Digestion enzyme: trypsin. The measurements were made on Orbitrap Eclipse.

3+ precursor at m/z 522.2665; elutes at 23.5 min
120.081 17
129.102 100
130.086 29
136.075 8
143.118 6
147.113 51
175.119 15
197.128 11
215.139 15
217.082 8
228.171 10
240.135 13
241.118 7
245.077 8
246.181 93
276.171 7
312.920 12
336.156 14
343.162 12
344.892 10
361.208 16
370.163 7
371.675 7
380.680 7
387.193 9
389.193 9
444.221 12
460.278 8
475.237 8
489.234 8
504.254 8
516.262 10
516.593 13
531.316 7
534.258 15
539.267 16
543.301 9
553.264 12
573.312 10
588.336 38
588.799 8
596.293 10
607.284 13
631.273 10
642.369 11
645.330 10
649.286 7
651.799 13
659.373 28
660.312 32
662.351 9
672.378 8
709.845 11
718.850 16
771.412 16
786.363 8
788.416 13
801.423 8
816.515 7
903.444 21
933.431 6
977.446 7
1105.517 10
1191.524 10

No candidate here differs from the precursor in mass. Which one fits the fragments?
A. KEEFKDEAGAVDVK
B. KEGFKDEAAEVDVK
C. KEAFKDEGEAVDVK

KEEFKDEAGAVDVK, labeled A.

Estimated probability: 99%
Interpreted peaks: 120.081: immonium F; 129.102: y1-H2O; 130.086: y1-NH3; 147.113: y1; 217.082: int DE-CO; 228.171: y2-H2O; 240.135: b2-H2O; 241.118: b2-NH3; 245.077: int DE; 246.181: y2; 276.171: int FK; 343.162: int GAVD; 361.208: y3; 370.163: b3-NH3; 380.680: b6-NH3^2+; 387.193: b3; 389.193: b6^2+; 460.278: y4; 489.234: b8^2+; 516.593: p-NH3^3+; 531.316: y5; 534.258: b4; 553.264: b10^2+; 588.336: y6; 645.330: b5-NH3; 651.799: b12-NH3^2+; 659.373: y7; 660.312: b12^2+; 662.351: b5; 709.845: b13^2+; 718.850: y13^2+; 788.416: y8; 903.444: y9; 1105.517: b10